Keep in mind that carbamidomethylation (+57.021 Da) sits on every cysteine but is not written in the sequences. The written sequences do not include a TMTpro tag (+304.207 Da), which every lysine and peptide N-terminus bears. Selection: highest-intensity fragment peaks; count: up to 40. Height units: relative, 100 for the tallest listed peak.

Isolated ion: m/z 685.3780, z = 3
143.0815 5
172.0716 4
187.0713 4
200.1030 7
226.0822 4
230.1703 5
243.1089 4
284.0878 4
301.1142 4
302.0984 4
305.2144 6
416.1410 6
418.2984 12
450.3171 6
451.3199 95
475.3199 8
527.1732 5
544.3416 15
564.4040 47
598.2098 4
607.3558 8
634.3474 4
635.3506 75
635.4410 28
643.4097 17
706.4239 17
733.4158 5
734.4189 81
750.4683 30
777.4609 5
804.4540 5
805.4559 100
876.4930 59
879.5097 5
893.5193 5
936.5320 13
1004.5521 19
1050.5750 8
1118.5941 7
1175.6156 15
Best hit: LGCVAAQNGEDAIK, 99%
Modified residues: only the fixed ones
Chemical formula: C75[13C]14H150N20[15N]4O28S
Mass error: -0.1 ppm
Backbone bonds with an ion: 13 of 13
Protein: Protein kinase C epsilon type (Prkce, P09216)
Protein positions: 650-663
Species: Rattus norvegicus
Order taken from the database: none
Peak annotations:
451.32,y1
564.40,y2
635.44,y3
750.47,y4
879.51,y5
936.53,y6
1050.58,y7
418.30,b1
475.32,b2
635.35,b3
734.42,b4
805.46,b5
876.49,b6
1004.55,b7
1118.59,b8
1175.62,b9
607.36,a3
706.42,a4
777.46,a5
143.08,int. AA
172.07,int. NG
187.07,int. GE
200.10,int. AQ
243.11,int. QN
284.09,int. GED-H2O
301.11,int. NGE
302.10,int. GED
416.14,int. NGED
305.21,tag ion

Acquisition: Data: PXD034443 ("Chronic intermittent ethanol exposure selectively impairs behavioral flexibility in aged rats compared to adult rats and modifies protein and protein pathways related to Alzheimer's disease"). Material from Rattus norvegicus was analysed. The sample: material: hippocampus; time: young adult (8 weeks old at start); tmt mix: ethanol gavage and water gavage rats; fraction: 2. The proteins had been digested by trypsin. Instrument for these spectra: Q Exactive HF.